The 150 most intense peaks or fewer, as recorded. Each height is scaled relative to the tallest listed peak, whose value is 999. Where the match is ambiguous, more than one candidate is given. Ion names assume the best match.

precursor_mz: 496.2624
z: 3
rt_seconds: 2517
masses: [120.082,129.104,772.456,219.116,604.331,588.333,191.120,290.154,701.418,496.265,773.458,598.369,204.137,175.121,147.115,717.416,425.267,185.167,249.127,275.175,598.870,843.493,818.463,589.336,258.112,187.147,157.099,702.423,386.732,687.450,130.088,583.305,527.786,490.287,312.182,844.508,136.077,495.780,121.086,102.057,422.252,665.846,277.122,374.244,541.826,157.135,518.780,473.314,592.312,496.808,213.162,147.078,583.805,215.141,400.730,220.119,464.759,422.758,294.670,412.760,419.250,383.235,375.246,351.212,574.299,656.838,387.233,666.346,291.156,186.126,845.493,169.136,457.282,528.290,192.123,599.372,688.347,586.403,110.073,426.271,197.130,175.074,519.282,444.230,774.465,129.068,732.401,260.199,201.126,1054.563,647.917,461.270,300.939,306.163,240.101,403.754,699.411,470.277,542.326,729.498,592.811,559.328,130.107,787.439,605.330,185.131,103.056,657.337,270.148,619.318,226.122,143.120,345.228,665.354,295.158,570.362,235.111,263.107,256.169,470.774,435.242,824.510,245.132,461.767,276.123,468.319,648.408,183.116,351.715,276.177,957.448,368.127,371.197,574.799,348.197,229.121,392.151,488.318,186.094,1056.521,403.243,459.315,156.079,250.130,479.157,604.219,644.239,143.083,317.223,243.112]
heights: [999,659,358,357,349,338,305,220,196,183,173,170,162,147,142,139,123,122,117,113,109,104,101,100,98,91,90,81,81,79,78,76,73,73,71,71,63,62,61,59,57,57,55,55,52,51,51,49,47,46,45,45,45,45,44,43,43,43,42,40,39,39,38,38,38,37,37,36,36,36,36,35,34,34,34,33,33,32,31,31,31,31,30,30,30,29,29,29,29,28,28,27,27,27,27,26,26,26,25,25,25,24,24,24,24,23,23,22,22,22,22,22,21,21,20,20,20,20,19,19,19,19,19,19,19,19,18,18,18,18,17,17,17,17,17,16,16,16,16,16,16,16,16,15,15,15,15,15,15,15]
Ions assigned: y1 +K = 147.115 | y2 +G = 204.137 | y3 +A = 275.175 | y4 +V = 374.244 | y5 +V = 473.314 | y6 +I = 586.403 | y7 +T = 687.450 | y8 +H = 824.510 | y8++ = 412.760 | y9++ +N[Deamidated] = 470.277 | y10 +D = 1054.563 | y10++ = 527.786 | y11++ +E = 592.312 | y12++ +F = 665.846 | y12+++ = 444.230 | b2 +GV = 157.099 | y1-NH3 = 130.088 | y2-H2O = 186.126 | y8-H2O++ = 403.754 | y9-H2O++ = 461.270 | y10-H2O++ = 518.780 | y11-H2O++ = 583.305 | y12-H2O++ = 656.838 | b7-NH3++ = 392.151 | a2 = 129.104 | precursor+++ = 496.265 | int. DN[Deamidated]H = 368.127 | Imm-E = 102.057 | Imm-H = 110.073 | Imm-F = 120.082 | Imm-F 13C = 121.086 | a2 13C = 130.107 | y3 13C = 276.177 | y9-H2O++ 13C = 461.767 | y9++ 13C = 470.774 | y10-H2O++ 13C = 519.282 | y10++ 13C = 528.290 | y11-H2O++ 13C = 583.805 | y11++ 13C = 592.811 | y12-H2O++ 13C = 657.337 | y12++ 13C = 666.346
Hits:
  GVFEDN[Deamidated]HTIVVAGK [very strong]
Modified residues: deamidation on N6
Mass error: +12.8 ppm
Share of listed intensity explained: 36%
Cleavages seen: 12 of 13
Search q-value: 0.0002

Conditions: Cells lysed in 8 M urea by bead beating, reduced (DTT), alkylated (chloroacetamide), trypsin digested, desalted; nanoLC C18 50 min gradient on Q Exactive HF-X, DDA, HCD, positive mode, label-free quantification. Sample conditions: material: bacterial cells; medium: meat simulation medium; time: exponential growth phase. The sample was digested using trypsin. Spectra were recorded on Q Exactive HF-X using HCD fragmentation.